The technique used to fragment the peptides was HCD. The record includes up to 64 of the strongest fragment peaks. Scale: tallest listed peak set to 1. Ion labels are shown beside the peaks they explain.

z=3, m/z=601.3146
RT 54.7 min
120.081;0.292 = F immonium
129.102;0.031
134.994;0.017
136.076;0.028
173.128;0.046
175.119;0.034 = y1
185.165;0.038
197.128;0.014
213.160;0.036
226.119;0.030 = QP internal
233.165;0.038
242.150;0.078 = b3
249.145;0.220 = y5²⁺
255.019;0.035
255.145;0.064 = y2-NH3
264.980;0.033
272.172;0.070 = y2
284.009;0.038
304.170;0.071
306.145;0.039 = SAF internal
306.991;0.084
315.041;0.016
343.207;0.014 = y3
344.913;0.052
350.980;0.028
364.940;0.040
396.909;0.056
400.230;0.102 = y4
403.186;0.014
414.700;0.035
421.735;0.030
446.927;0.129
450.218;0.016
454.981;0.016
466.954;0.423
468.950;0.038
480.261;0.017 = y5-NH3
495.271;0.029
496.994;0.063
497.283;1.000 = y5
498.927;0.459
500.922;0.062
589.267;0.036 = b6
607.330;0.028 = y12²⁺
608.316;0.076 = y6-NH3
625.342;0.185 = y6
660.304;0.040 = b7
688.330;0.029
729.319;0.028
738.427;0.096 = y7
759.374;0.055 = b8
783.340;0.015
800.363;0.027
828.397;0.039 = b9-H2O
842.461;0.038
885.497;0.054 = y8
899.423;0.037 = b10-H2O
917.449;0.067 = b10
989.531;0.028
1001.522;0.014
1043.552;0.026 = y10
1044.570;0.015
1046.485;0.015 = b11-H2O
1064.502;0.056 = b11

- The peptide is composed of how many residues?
  It has 18 residues.

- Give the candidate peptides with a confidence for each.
  1. GALEM[+15.9949]AAVSAFLQPGAPR (0.99)

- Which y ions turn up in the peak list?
  y1, y2, y3, y4, y5, y6, y7, y8, y10 and y12.

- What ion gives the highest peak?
  For m/z 497.283, the assignment is y5: the last 5 residues (PGAPR), charge 1+.

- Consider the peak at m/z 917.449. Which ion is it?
  The annotation at m/z 917.449 is b10, which stands for the first 10 residues (GALEMAAVSA), charge 1+.